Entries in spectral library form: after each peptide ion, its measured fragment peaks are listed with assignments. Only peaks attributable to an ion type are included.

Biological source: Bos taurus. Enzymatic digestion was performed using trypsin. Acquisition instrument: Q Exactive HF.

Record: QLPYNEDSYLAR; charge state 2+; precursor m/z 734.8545
129.112 10 immonium R
136.075 24 immonium Y
175.119 22 y1
214.154 65 a2
224.140 20 b2-H2O
242.149 25 b2
375.167 13 internal PYN
605.773 21 y10-NH3^2
609.330 31 y5
614.282 42 y10^2
724.361 28 y6
725.855 24 precursor-H2O^2
853.403 20 y7
967.448 48 y8
1130.507 24 y9
1227.557 100 y10
Match confidence: 99%

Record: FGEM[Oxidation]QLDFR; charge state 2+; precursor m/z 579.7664
84.045 21 immonium E-H2O
86.097 100 immonium L/I
88.040 8 immonium D
101.071 23 immonium Q
102.055 16 immonium E
120.081 68 immonium F
175.119 33 y1
205.097 13 b2
322.187 51 y2
334.138 5 b3
413.203 5 y6^2
437.214 18 y3
550.301 7 y4
661.339 7 y5-NH3
678.354 15 y5
761.390 8 y6-CH4SO
1011.447 5 y8
Match confidence: 99%

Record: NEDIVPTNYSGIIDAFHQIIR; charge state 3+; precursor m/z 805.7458
175.120 39 y1
216.098 29 a2
226.082 11 b2-H2O
244.093 66 b2
300.156 21 internal IDA
313.152 22 internal PTN
359.121 88 b3
444.209 16 a4
472.204 40 b4
529.349 13 y4
571.275 12 b5
666.407 11 y5
823.937 11 y14^2
884.504 26 y7
913.984 11 y16-H2O^2
914.477 19 y16-NH3^2
922.982 100 y16^2
999.531 24 y8
1112.622 39 y9
1282.732 24 y11
1369.769 26 y12
Match confidence: 99%

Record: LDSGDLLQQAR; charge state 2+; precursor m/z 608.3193
84.045 7 immonium Q-NH3
86.097 100 immonium L/I
101.071 11 immonium Q
158.092 7 y1-NH3
175.118 12 y1
199.180 12 internal LL-CO
201.124 16 a2
227.176 5 internal LL
229.118 17 b2
246.156 6 y2
260.087 8 internal DSG
374.214 6 y3
502.275 22 y4
615.353 17 y5
728.442 8 y6
900.487 6 y8
987.520 16 y9
1102.555 7 y10
Match confidence: 99%

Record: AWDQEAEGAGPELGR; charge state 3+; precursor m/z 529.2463
112.087 5 immonium R-NH3
157.109 4 y1-H2O
158.092 11 y1-NH3
159.092 6 immonium W
175.119 100 y1
230.128 6 a2
232.140 9 y2
258.122 7 b2
284.124 5 internal GPE
286.163 37 y5^2
314.674 14 y6^2
345.223 21 y3
456.258 4 y4-H2O
474.267 19 y4
501.207 4 b4
571.320 33 y5
628.340 41 y6
630.248 9 b5
699.376 6 y7
701.287 5 b6
756.396 17 y8
885.432 5 y9
887.357 4 b8
956.479 4 y10
Match confidence: 99%